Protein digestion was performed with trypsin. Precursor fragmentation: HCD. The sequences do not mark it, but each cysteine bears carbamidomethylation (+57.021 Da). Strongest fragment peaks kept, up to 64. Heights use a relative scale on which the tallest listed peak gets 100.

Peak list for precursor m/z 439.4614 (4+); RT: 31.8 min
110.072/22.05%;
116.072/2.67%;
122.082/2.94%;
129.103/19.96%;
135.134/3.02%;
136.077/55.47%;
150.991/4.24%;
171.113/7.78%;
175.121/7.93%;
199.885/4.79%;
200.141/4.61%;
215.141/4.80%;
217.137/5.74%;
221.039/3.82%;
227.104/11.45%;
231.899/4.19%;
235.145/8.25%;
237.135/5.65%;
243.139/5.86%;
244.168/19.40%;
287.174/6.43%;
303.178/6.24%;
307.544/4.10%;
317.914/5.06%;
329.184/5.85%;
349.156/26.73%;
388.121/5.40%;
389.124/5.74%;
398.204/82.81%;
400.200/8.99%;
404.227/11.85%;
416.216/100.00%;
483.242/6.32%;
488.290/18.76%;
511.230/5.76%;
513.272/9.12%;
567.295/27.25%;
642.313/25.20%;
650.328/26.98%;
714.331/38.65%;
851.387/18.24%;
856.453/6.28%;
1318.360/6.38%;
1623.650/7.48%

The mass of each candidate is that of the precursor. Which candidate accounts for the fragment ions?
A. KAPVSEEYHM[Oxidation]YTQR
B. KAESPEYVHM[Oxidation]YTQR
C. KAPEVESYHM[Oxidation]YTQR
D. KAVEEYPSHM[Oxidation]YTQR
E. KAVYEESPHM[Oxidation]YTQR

Select B (KAESPEYVHM[Oxidation]YTQR). How many b and y ions match? 7 for A, 11 for B, 7 for C, 7 for D and 7 for E.

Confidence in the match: 99%
Explained peaks: y(1) = 175.121; y(2) = 303.178; y(3) = 404.227; y(4) = 567.295; y(5) = 714.331; y(6) = 851.387; b(2) = 200.141; b(3) = 329.184; b(4) = 416.216; b(5) = 513.272; b(6) = 642.313; y(5)-CH4SO = 650.328; y(5)-NH3 2+ = 349.156; b(4)-H2O = 398.204; internal PE = 227.104; internal VH = 237.135; internal YVH = 400.200; immonium H = 110.072; immonium Y = 136.077